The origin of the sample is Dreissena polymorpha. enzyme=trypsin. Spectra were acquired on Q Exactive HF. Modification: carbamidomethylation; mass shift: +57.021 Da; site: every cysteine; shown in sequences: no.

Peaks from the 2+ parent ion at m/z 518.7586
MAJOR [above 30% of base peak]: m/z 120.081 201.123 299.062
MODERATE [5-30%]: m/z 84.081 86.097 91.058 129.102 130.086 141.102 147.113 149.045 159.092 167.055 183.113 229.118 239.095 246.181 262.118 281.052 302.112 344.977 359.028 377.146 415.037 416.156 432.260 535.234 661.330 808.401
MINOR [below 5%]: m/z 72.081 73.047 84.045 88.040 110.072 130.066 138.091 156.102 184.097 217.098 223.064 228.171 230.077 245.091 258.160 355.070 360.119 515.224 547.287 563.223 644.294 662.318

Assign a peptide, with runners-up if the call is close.
DLFNDWVK
ID confidence: secure

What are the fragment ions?
72.081 is imm. V, 84.081 is imm. K-NH3, 86.097 is imm. L/I, 88.040 is a1, 120.081 is imm. F, 129.102 is y1-H2O, 130.086 is y1-NH3, 147.113 is y1, 159.092 is imm. W, 201.123 is a2, 228.171 is y2-H2O, 229.118 is b2, 230.077 is int(ND), 246.181 is y2, 262.118 is int(FN), 302.112 is int(DW), 377.146 is int(FND), 416.156 is int(NDW), 432.260 is y3, 515.224 is int(NDWV), 547.287 is y4, 563.223 is int(FNDW), 661.330 is y5, 808.401 is y6

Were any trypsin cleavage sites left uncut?
None.

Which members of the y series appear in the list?
y1, y2, y3, y4, y5 and y6.

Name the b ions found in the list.
b2.

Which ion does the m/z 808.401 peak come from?
What appears at m/z 808.401 is y6, namely the last 6 residues (FNDWVK), charge 1+.